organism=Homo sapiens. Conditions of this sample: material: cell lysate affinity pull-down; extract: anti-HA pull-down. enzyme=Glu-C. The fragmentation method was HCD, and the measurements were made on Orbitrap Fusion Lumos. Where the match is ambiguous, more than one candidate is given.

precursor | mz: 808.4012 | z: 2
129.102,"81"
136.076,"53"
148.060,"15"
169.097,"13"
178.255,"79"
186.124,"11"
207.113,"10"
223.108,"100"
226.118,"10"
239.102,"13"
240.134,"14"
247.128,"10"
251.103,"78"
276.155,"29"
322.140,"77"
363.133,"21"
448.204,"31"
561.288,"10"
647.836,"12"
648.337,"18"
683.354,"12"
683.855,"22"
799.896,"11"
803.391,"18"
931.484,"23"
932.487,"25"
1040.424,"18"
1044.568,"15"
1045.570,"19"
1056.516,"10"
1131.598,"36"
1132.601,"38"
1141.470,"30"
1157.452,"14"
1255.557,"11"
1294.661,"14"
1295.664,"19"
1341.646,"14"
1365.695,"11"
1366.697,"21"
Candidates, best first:
* SYAYSLKNQIGDKE, secure
Elemental formula: C71H110N18O25; Monoisotopic mass: 1614.7890 Da; Mass error: -0.7 ppm; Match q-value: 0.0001; Protein match: Endoplasmic reticulum chaperone BiP (HSPA5, P11021); Location: 567-580; Neutral mass: 1614.788 Da; Stretches of unproven order: S1-Y2, N8-Q9, G11-D12
Ions assigned:
immonium Y: 136.076
y1: 148.060
a2: 223.108
b2: 251.103
y2: 276.155
b3: 322.140
y4: 448.204
y5: 561.288
y11++: 647.836
y11++ isotope: 648.337
y12++: 683.354
p-NH3++: 799.896
y7: 803.391
y8: 931.484
y8 isotope: 932.487
y9: 1044.568
y9 isotope: 1045.570
y10: 1131.598
y10 isotope: 1132.601
y11: 1294.661
y11 isotope: 1295.664
y12: 1365.695